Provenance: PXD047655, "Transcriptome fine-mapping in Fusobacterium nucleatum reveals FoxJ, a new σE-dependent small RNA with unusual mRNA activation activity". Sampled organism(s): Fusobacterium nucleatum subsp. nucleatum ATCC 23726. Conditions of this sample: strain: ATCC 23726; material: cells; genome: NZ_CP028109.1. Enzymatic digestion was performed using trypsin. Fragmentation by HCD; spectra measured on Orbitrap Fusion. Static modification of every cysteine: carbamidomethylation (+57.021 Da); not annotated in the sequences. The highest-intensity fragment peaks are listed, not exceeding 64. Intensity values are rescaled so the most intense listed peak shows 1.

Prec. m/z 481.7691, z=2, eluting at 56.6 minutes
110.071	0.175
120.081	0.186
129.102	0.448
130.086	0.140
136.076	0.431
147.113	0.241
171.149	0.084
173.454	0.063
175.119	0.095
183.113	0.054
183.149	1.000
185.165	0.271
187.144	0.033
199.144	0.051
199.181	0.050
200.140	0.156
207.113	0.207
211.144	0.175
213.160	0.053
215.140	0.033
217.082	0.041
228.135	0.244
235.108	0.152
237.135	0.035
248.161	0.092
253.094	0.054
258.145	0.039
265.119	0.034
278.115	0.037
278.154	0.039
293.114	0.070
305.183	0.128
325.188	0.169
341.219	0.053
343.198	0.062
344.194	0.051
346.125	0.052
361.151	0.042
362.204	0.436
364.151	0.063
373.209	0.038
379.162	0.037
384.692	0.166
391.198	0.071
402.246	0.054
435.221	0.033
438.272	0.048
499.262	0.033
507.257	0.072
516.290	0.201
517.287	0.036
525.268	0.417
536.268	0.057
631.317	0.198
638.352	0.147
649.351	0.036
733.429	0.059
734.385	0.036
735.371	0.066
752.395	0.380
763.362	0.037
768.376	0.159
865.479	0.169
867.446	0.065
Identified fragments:
y1 147.113
y2 248.161
y3 305.183
y4 362.204
y5 525.268
y6 638.352
y7 752.395
y8 865.479
b2 211.144
b3 325.188
b4 438.272
y1-H2O 129.102
y1-NH3 130.086
y4-H2O 344.194
y5-H2O 507.257
y7-H2O 734.385
y7-NH3 735.371
a2 183.149
internal IN-CO 200.140
internal IN 228.135
internal YGG 278.115
internal INL 341.219
internal YGGT 379.162
internal NLY 391.198
Imm-Y 136.076
Candidates, best first:
  PINLYGGTK | high
Modified residues: none
Elemental formula: C44H71N11O13
Monoisotopic mass: 961.5233 Da
Mass error: +0.4 ppm
Intensity explained: 62%
Bond coverage: 8 of 8
Cleavage: one end was not made by the enzyme
Order not fixed by the main ion series: none